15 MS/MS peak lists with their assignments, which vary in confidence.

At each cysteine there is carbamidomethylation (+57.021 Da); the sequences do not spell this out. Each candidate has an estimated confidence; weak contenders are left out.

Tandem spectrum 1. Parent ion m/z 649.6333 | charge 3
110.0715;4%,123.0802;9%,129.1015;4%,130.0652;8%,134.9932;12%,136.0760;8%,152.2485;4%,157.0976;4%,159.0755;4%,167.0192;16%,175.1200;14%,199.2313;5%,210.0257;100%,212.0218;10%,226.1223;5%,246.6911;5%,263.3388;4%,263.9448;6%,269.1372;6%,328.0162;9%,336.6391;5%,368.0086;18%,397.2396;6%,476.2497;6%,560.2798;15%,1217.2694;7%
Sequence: none found

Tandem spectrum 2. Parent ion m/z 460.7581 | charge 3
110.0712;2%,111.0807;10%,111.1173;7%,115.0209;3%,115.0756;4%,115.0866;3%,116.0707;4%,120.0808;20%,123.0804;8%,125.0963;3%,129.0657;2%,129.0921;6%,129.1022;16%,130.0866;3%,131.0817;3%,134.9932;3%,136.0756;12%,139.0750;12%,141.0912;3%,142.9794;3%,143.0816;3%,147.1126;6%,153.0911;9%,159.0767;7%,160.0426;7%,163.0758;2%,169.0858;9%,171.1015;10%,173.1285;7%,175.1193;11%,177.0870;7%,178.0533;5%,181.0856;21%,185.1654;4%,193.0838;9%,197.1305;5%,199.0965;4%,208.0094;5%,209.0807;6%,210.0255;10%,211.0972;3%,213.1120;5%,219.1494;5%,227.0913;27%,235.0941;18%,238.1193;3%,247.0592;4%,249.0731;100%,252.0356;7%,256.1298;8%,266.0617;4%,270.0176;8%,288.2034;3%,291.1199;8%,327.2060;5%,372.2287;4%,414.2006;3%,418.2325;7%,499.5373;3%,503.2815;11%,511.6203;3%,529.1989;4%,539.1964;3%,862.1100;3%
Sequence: unassigned

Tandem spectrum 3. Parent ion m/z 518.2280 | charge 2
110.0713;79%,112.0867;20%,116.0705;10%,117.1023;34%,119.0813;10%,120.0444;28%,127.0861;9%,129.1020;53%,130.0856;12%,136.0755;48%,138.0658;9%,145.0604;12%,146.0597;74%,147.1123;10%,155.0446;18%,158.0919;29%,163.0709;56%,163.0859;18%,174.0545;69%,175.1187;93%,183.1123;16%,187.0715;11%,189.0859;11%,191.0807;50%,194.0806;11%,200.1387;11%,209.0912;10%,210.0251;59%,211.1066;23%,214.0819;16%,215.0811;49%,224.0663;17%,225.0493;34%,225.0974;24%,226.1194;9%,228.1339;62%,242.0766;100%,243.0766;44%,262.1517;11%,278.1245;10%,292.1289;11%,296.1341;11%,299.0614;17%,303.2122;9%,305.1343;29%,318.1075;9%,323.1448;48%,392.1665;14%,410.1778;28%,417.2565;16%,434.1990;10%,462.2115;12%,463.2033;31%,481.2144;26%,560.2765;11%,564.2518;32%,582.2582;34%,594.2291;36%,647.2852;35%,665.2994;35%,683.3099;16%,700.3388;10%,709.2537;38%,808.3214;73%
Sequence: VQVDCSGDR
Est. probability: 90%
Annotation: 175.12 y1 +R; 434.20 y4 +SGD; 594.23 y5 +C; 709.25 y6 +D; 808.32 y7 +V; 228.13 b2 +VQ; 158.09 y1-NH3; 209.09 y4-NH3²⁺; 211.11 b2-NH3; 200.14 a2; 112.09 imm. R-NH3

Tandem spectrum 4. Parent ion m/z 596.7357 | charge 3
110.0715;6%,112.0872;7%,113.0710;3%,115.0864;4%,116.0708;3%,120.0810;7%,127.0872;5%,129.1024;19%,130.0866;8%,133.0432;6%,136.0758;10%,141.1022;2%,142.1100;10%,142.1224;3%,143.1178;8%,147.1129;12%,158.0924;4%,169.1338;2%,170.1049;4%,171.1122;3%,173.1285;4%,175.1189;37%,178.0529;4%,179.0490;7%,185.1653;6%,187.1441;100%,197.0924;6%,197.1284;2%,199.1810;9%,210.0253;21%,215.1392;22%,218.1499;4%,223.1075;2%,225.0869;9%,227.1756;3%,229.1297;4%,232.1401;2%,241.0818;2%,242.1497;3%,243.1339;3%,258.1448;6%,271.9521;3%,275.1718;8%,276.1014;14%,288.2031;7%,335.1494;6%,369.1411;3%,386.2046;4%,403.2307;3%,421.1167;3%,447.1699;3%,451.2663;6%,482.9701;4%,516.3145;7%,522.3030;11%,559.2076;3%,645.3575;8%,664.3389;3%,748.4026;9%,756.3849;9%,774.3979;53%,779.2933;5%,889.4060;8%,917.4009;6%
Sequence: not identified

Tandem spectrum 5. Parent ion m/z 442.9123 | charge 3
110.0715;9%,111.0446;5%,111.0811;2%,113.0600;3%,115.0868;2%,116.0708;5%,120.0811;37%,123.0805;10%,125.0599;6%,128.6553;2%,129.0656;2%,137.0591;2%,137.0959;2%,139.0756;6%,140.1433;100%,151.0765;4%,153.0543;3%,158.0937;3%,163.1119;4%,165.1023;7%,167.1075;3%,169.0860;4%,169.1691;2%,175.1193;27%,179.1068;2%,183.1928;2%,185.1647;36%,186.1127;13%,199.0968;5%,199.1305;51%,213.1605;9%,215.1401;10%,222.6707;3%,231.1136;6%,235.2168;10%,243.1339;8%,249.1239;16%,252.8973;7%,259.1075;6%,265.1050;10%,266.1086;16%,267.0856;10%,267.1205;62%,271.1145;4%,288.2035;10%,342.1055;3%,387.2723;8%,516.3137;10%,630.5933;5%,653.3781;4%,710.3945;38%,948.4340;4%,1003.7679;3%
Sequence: VLEFQGHEVLR
Est. probability: 90%
Annotation: 175.12 y1 +R; 288.20 y2 +L; 387.27 y3 +V; 516.31 y4 +E; 653.38 y5 +H; 710.39 y6 +G; 213.16 b2 +VL; 158.09 y1-NH3; 185.16 a2; 110.07 imm. H; 120.08 imm. F

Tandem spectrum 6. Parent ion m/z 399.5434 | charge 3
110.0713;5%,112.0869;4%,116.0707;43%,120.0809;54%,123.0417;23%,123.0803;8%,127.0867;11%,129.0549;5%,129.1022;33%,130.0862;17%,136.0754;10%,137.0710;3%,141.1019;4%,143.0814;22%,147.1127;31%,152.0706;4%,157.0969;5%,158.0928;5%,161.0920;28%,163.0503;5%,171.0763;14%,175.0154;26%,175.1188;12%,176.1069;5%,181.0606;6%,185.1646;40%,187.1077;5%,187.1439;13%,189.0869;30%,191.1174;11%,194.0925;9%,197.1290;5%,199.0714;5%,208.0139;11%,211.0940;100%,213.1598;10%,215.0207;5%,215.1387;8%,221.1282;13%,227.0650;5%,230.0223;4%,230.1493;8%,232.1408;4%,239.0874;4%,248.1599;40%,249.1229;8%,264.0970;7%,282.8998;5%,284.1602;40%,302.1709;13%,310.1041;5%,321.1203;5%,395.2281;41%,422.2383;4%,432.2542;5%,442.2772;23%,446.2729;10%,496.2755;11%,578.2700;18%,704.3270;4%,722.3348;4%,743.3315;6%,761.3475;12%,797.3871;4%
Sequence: no peptide assigned

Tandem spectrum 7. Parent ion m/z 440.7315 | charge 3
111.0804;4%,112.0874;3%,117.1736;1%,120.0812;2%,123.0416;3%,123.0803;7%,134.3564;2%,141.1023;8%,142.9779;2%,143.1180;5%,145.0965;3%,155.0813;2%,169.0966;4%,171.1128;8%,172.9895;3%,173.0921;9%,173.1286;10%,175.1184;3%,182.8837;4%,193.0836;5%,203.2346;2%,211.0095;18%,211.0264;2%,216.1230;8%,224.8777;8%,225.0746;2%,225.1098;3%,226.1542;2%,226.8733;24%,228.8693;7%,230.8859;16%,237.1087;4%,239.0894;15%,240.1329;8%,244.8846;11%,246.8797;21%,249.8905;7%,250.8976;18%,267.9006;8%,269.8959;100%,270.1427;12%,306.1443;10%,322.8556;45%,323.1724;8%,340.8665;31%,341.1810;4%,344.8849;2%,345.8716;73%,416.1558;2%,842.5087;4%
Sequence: unidentified

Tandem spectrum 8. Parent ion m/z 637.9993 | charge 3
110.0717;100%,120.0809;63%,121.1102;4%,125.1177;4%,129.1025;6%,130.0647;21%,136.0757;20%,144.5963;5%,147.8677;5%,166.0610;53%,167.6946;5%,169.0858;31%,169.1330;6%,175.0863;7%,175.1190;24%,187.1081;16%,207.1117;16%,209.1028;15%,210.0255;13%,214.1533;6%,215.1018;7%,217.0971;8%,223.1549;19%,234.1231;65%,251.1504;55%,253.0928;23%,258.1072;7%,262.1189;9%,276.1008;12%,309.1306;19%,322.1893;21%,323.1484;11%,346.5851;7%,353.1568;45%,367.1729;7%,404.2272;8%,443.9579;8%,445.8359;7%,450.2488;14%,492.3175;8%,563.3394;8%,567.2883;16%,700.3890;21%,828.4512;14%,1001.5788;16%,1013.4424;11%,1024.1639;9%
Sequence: IHAYEQQLTQHLFQR
Est. probability: 98%
Annotation: 175.12 y1 +R; 450.25 y3 +FQ; 563.34 y4 +L; 700.39 y5 +H; 828.45 y6 +Q; 251.15 b2 +IH; 322.19 b3 +A; 234.12 b4-H2O²⁺; 223.15 a2; 209.10 internal HA; 258.11 internal EQ; 367.17 internal TQH; 110.07 imm. H; 120.08 imm. F; 136.08 imm. Y

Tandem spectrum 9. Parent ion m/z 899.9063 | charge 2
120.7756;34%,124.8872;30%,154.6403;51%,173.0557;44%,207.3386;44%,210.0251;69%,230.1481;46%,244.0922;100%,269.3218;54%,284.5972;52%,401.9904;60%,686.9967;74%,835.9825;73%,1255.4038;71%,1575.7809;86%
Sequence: none found

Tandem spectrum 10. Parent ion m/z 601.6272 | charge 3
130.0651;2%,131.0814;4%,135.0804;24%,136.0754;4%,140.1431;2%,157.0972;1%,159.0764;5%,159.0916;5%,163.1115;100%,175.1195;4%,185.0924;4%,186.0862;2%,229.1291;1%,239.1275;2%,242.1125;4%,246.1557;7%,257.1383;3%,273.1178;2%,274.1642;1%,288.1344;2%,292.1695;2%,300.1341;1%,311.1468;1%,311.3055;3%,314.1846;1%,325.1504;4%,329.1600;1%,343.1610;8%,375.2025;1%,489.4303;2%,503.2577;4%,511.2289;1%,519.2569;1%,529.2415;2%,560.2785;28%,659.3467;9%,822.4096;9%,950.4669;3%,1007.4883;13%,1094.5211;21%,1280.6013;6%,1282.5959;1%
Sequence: unassigned

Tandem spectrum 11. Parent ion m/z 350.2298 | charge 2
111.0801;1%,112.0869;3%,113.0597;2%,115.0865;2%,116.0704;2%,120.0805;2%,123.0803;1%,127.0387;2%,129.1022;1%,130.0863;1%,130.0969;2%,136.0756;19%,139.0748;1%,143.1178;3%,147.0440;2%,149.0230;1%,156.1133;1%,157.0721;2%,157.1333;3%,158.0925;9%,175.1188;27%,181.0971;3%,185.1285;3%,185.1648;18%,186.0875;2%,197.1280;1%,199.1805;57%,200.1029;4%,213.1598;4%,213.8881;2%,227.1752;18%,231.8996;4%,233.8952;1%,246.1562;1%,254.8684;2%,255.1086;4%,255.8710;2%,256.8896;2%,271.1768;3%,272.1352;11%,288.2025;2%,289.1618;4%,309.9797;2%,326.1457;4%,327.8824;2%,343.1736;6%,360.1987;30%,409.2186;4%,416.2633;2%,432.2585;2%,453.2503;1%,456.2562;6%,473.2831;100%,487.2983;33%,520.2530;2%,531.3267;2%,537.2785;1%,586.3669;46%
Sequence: LIAVGAR
Est. probability: 30%
Lower-ranked matches: other, 70%
Annotation: 175.12 y1 +R; 246.16 y2 +A; 473.28 y5 +AVG; 586.37 y6 +I; 227.18 b2 +LI; 158.09 y1-NH3; 456.26 y5-NH3; 199.18 a2; 157.13 internal IA-CO; 185.13 internal IA; 112.09 imm. R-NH3

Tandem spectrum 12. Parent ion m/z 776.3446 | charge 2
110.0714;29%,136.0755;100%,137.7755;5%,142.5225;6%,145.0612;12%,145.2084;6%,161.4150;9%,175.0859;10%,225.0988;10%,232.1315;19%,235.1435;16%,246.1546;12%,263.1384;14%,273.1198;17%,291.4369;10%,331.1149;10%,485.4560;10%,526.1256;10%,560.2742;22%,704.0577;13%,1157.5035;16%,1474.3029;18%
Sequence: unknown

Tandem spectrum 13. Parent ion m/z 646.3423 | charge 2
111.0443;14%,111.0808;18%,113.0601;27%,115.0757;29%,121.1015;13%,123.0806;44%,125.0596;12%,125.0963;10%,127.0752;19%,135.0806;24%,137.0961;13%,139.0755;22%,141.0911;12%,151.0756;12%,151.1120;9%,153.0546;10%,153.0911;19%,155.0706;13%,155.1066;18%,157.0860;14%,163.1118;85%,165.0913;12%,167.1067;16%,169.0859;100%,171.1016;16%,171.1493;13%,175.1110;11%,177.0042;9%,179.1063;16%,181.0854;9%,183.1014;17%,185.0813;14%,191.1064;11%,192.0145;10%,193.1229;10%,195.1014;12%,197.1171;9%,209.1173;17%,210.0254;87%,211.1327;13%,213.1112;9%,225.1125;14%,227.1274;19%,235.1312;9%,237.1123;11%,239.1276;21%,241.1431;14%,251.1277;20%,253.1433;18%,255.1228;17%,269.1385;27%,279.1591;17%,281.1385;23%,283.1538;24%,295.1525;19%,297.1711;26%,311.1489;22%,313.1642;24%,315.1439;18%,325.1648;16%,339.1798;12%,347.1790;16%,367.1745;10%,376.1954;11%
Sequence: unidentified

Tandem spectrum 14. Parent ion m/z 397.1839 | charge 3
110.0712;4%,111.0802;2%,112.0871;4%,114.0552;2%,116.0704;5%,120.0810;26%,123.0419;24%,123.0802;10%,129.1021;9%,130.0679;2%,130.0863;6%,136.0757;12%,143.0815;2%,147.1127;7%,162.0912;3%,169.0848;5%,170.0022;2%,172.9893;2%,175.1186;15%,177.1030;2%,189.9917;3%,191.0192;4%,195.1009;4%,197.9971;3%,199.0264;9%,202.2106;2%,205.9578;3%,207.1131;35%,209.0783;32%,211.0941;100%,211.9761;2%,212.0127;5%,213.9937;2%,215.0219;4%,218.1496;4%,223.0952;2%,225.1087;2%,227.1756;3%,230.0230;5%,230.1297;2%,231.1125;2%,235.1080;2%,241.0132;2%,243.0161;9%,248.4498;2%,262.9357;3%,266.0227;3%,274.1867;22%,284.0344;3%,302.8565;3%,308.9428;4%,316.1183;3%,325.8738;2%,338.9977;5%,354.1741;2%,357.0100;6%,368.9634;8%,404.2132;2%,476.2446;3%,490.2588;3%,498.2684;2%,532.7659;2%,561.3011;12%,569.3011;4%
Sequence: no reliable match

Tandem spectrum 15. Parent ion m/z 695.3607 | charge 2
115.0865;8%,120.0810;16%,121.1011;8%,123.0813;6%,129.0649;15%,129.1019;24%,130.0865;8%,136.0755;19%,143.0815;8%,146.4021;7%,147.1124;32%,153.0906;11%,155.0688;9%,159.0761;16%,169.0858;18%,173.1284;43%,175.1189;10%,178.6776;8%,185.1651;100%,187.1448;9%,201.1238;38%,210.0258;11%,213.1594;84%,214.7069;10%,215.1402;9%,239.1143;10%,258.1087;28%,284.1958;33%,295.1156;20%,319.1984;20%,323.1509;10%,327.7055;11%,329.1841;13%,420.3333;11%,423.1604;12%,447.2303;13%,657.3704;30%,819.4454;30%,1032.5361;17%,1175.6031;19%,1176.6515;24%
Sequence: SLAGEQFPLQSGR
Est. probability: 65%
Lower-ranked matches: other, 35%
Annotation: 175.12 y1 +R; 447.23 y4 +QSG; 657.37 y6 +PL; 201.12 b2 +SL; 329.18 b4 +AG; 173.13 a2; 120.08 imm. F

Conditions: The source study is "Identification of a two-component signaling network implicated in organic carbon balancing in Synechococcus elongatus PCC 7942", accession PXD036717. Sample from Synechococcus elongatus PCC 7942 = FACHB-805. The study looks for two-component signaling proteins in Synechococcus elongatus PCC 7942 that may sense sugar or energy status, using a strain engineered to export sucrose (CscB-SPS). Proximity labeling with APEX2 fused to RpaA, CikB, ManS or NblS mapped the protein interactors of each factor against the parent strain without the fusion. The runs here are combined search outputs for each bait-versus-control comparison. The peptides come from proteins digested with trypsin. Instrument: Q Exactive. Fragment peaks have been charge-reduced to 1+ wherever their charge could be determined.